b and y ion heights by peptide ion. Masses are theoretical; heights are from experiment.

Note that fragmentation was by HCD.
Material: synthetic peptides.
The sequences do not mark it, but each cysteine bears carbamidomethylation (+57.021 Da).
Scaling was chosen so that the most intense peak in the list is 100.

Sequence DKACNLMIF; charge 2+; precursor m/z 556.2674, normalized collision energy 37
```
166.086 Th / 100 "y1"
244.129 Th / 5 "b2"
279.170 Th / 12 "y2"
589.240 Th / 10 "b5"
702.324 Th / 13 "b6"
833.364 Th / 9 "b7"
946.448 Th / 4 "b8"
```

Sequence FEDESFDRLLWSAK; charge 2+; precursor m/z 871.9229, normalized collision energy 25
```
147.113 Th / 40 "y1"
277.118 Th / 12 "b2"
305.182 Th / 96 "y3"
392.145 Th / 6 "b3"
491.261 Th / 60 "y4"
521.188 Th / 8 "b4"
611.833 Th / 23 "y10^2"
676.354 Th / 100 "y11^2"
733.867 Th / 83 "y12^2"
763.352 Th / 9 "b12^2"
798.389 Th / 23 "y13^2"
798.870 Th / 8 "b13^2"
870.315 Th / 20 "b7"
873.531 Th / 47 "y7"
1135.626 Th / 11 "y9"
1139.500 Th / 19 "b9"
1222.658 Th / 19 "y10"
1252.584 Th / 68 "b10"
1438.664 Th / 43 "b11"
1466.727 Th / 7 "y12"
1525.696 Th / 12 "b12"
1596.733 Th / 12 "b13"
```

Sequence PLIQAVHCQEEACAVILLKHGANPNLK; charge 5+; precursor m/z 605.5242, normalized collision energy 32
```
147.113 Th / 26 "y1"
211.144 Th / 46 "b2"
260.197 Th / 10 "y2"
324.228 Th / 13 "b3"
425.730 Th / 30 "y8^2"
439.938 Th / 7 "y12^3"
452.287 Th / 7 "b4"
460.245 Th / 5 "b8^2"
471.293 Th / 18 "y4"
489.778 Th / 24 "y9^2"
523.324 Th / 7 "b5"
524.274 Th / 17 "b9^2"
546.320 Th / 32 "y10^2"
585.336 Th / 5 "y5"
588.795 Th / 50 "b10^2"
602.862 Th / 79 "y11^2"
622.392 Th / 9 "b6"
653.316 Th / 89 "b11^2"
659.404 Th / 100 "y12^2"
688.835 Th / 60 "b12^2"
708.938 Th / 37 "y13^2"
713.394 Th / 38 "y7"
744.456 Th / 23 "y14^2"
768.850 Th / 15 "b13^2"
824.472 Th / 14 "y15^2"
834.430 Th / 5 "y22^3"
850.453 Th / 45 "y8"
978.548 Th / 11 "y9"
1047.540 Th / 6 "b9"
1091.632 Th / 5 "y10"
1376.663 Th / 6 "b12"
```

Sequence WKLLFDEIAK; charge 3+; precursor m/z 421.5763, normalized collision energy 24
```
147.113 Th / 22 "y1"
166.121 Th / 1 "y3^2"
218.150 Th / 34 "y2"
230.642 Th / 1 "y4^2"
271.178 Th / 1 "b4^2"
288.155 Th / 5 "y5^2"
315.182 Th / 5 "b2"
331.234 Th / 29 "y3"
344.713 Th / 2 "b5^2"
361.690 Th / 18 "y6^2"
402.226 Th / 4 "b6^2"
418.232 Th / 1 "y7^2"
428.266 Th / 9 "b3"
460.277 Th / 39 "y4"
466.747 Th / 2 "b7^2"
474.774 Th / 1 "y8^2"
538.821 Th / 54 "y9^2"
541.350 Th / 18 "b4"
558.808 Th / 1 "b9^2"
575.304 Th / 100 "y5"
688.418 Th / 3 "b5"
722.372 Th / 37 "y6"
803.445 Th / 4 "b6"
835.456 Th / 15 "y7"
932.488 Th / 5 "b7"
948.540 Th / 7 "y8"
1045.572 Th / 1 "b8"
```

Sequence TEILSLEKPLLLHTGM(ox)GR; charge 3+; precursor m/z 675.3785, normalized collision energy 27
```
175.119 Th / 3 "y1"
231.098 Th / 77 "b2"
337.656 Th / 14 "y6^2"
344.182 Th / 51 "b3"
394.198 Th / 7 "y7^2"
436.197 Th / 8 "y4"
450.740 Th / 2 "y8^2"
457.266 Th / 11 "b4"
537.245 Th / 19 "y5"
544.298 Th / 3 "b5"
555.808 Th / 15 "y10^2"
619.856 Th / 24 "y11^2"
674.304 Th / 25 "y6"
675.916 Th / 41 "b12^2"
684.377 Th / 28 "y12^2"
740.919 Th / 27 "y13^2"
784.435 Th / 100 "y14^2"
787.388 Th / 10 "y7"
794.969 Th / 2 "b14^2"
840.977 Th / 75 "y15^2"
897.519 Th / 42 "y16^2"
1110.609 Th / 18 "y10"
1237.740 Th / 3 "b11"
1238.704 Th / 2 "y11"
1350.824 Th / 9 "b12"
```

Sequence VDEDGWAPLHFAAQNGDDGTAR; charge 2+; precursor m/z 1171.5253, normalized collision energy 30
```
175.119 Th / 11 "y1"
404.225 Th / 100 "y4"
459.172 Th / 7 "b4"
519.252 Th / 57 "y5"
680.305 Th / 40 "y13^2"
691.301 Th / 20 "y7"
702.273 Th / 8 "b6"
773.310 Th / 23 "b7"
785.374 Th / 79 "y15^2"
805.344 Th / 24 "y8"
820.892 Th / 50 "y16^2"
933.402 Th / 10 "y9"
942.443 Th / 67 "y18^2"
1004.439 Th / 45 "y10"
1064.478 Th / 27 "y20^2"
1075.476 Th / 73 "y11"
1120.506 Th / 25 "b10"
1222.545 Th / 91 "y12"
1267.574 Th / 7 "b11"
1338.611 Th / 8 "b12"
1359.604 Th / 49 "y13"
1472.688 Th / 17 "y14"
1569.740 Th / 85 "y15"
1640.778 Th / 7 "y16"
```

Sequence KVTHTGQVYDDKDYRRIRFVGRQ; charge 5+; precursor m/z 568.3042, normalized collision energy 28
```
147.076 Th / 93 "y1"
284.166 Th / 4 "b5^2"
303.672 Th / 4 "y5^2"
312.677 Th / 6 "b6^2"
376.706 Th / 11 "b7^2"
426.240 Th / 5 "b8^2"
450.934 Th / 100 "y10^3"
466.277 Th / 6 "b4"
531.974 Th / 44 "y12^3"
570.317 Th / 28 "y13^3"
608.659 Th / 14 "y14^3"
622.799 Th / 8 "b11^2"
663.013 Th / 48 "y15^3"
696.036 Th / 32 "y16^3"
744.360 Th / 14 "b13^2"
752.405 Th / 17 "b7"
757.730 Th / 9 "y18^3"
791.412 Th / 10 "y19^3"
```

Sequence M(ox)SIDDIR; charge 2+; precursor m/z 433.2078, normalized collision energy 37
```
175.119 Th / 35 "y1"
235.075 Th / 4 "b2"
288.203 Th / 100 "y2"
348.159 Th / 2 "b3"
403.230 Th / 11 "y3"
518.257 Th / 20 "y4"
631.341 Th / 7 "y5"
718.373 Th / 6 "y6"
```

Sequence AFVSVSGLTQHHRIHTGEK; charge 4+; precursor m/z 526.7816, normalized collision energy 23
```
147.113 Th / 3 "y1"
219.113 Th / 22 "b2"
276.155 Th / 1 "y2"
318.181 Th / 5 "b3"
405.213 Th / 1 "b4"
505.271 Th / 4 "y13^3"
534.282 Th / 15 "y14^3"
557.797 Th / 1 "y9^2"
567.304 Th / 12 "y15^3"
596.315 Th / 61 "y16^3"
629.338 Th / 100 "y17^3"
648.335 Th / 1 "b7"
672.350 Th / 3 "y11^2"
678.361 Th / 4 "y18^3"
757.403 Th / 4 "y13^2"
800.919 Th / 14 "y14^2"
850.453 Th / 5 "y15^2"
893.969 Th / 4 "y16^2"
```

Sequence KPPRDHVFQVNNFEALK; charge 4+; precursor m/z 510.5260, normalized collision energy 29
```
147.113 Th / 42 "y1"
226.155 Th / 5 "b2"
260.197 Th / 16 "y2"
297.672 Th / 3 "b5^2"
304.176 Th / 5 "y5^2"
326.515 Th / 8 "b8^3"
331.234 Th / 22 "y3"
361.198 Th / 2 "y6^2"
366.201 Th / 6 "b6^2"
369.202 Th / 26 "b9^3"
415.735 Th / 16 "b7^2"
440.239 Th / 6 "b11^3"
460.277 Th / 32 "y4"
467.753 Th / 2 "y8^2"
478.253 Th / 6 "b12^3"
489.269 Th / 51 "b8^2"
527.276 Th / 2 "b13^3"
553.299 Th / 100 "b9^2"
594.336 Th / 11 "b5"
602.833 Th / 33 "b10^2"
605.316 Th / 4 "y15^3"
605.317 Th / 4 "y10^2"
607.345 Th / 25 "y5"
659.854 Th / 20 "b11^2"
716.876 Th / 18 "b12^2"
721.388 Th / 21 "y6"
830.463 Th / 2 "b7"
835.431 Th / 20 "y7"
934.499 Th / 2 "y8"
```